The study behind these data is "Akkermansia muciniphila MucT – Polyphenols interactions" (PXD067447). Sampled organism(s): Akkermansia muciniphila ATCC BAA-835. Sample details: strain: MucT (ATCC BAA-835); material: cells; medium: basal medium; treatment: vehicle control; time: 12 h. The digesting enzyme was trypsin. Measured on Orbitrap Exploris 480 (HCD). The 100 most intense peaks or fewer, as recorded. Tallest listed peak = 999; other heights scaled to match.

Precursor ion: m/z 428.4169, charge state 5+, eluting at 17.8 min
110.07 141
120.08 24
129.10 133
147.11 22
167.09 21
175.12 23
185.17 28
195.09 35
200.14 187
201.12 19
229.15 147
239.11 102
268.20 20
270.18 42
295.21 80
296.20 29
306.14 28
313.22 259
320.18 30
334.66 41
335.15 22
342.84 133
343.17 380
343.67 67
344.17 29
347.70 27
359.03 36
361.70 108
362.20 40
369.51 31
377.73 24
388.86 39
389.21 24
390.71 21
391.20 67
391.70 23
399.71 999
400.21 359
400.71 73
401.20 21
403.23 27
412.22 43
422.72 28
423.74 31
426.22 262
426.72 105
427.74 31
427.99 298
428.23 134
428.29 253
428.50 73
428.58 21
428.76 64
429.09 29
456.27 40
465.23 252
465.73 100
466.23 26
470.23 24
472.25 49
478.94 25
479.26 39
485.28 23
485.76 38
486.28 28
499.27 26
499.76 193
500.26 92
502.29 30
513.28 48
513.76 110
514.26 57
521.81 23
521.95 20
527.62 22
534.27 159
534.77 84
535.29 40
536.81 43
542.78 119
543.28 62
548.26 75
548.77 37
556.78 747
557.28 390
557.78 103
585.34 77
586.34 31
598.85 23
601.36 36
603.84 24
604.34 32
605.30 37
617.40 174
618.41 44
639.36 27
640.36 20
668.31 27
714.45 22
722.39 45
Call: RVSELHEFNPMLGHRGCR
Probability: 0.99
Chemical formula: C90H144N32O25S2; Calculated mass: 2137.0422 Da; Precursor mass error: +2.8 ppm; Matched intensity: 59%; Bond coverage: 11 of 17; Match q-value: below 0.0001; Protein's organism: Akkermansia muciniphila; Precursor neutral mass: 2137.048 Da; Order taken from the database: R1-E4, G13-R15, G16-C17
What each peak is: 399.71 = y(7) 2+; 556.78 = b(9) 2+; 557.28 = b(9) 2+ isotope; 343.17 = y(6) 2+; 400.21 = y(7) 2+ isotope; 426.22 = b(7) 2+; 465.23 = y(8) 2+; 499.76 = b(8) 2+; 110.07 = imm(H); 342.84 = y(9) 3+; 513.76 = y(9) 2+; 361.70 = b(6) 2+; 426.72 = b(7) 2+ isotope; 557.78 = b(9) 2+ 2nd isotope; 465.73 = y(8) 2+ isotope; 500.26 = b(8) 2+ isotope; 585.34 = b(5); 548.26 = b(9)-NH3 2+; 400.71 = y(7) 2+ 2nd isotope; 343.67 = y(6) 2+ isotope; 391.20 = y(7)-NH3 2+; 514.26 = y(9) 2+ isotope; 472.25 = b(4); 722.39 = b(6); 334.66 = y(6)-NH3 2+; 362.20 = b(6) 2+ isotope; 605.30 = b(10) 2+; 195.09 = internal GH; 586.34 = b(5) isotope; 344.17 = y(6) 2+ 2nd isotope; 306.14 = y(5)-NH3 2+; 668.31 = y(6)-NH3; 466.23 = y(8) 2+ 2nd isotope; 120.08 = b(2)-NH3 2+; 391.70 = y(7)-NH3 2+ isotope; 175.12 = y(1); 335.15 = y(3); 167.09 = internal GH-CO